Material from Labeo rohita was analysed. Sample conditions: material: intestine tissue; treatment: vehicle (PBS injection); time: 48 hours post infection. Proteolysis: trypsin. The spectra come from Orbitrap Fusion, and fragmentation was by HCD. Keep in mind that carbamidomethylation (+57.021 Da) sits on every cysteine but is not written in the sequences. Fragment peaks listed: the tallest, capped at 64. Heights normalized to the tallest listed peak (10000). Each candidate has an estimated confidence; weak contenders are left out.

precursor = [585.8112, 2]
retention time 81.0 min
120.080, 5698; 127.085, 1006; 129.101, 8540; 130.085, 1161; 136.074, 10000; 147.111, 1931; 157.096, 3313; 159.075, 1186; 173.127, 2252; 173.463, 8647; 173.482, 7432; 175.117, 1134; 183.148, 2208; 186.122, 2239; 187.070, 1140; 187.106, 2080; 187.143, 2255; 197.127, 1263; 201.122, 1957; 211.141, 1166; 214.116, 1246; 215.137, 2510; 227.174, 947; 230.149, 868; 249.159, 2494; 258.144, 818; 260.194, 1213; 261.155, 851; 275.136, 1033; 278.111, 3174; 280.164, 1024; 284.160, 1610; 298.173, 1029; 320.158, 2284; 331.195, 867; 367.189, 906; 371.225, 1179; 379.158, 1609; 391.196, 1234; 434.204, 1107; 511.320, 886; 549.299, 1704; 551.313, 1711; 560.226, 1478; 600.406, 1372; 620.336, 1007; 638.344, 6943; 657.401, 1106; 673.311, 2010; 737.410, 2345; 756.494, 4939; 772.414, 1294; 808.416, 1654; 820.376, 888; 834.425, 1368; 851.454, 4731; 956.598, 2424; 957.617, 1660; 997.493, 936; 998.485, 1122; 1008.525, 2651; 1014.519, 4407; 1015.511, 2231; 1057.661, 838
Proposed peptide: [+43.0058]-LYNVSYQLK (confidence 0.85)
Mods: carbamylation on the N-terminus; Molecular formula: C54H83N13O16; Monoisotopic mass: 1169.6081 Da; Error: -0.2 ppm; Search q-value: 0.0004; Precursor neutral mass: 1169.608 Da
Peaks accounted for:
m/z 147.111: y1+
m/z 260.194: y2+
m/z 551.313: y4+
m/z 638.344: y5+
m/z 737.410: y6+
m/z 851.454: y7+
m/z 1014.519: y8+
m/z 157.096: b1+
m/z 320.158: b2+
m/z 434.204: b3+
m/z 130.085: y1-NH3+
m/z 371.225: y3-NH3+
m/z 620.336: y5-H2O+
m/z 834.425: y7-NH3+
m/z 997.493: y8-NH3+
m/z 129.101: a1+
m/z 379.158: internal SYQ
m/z 136.074: Imm-Y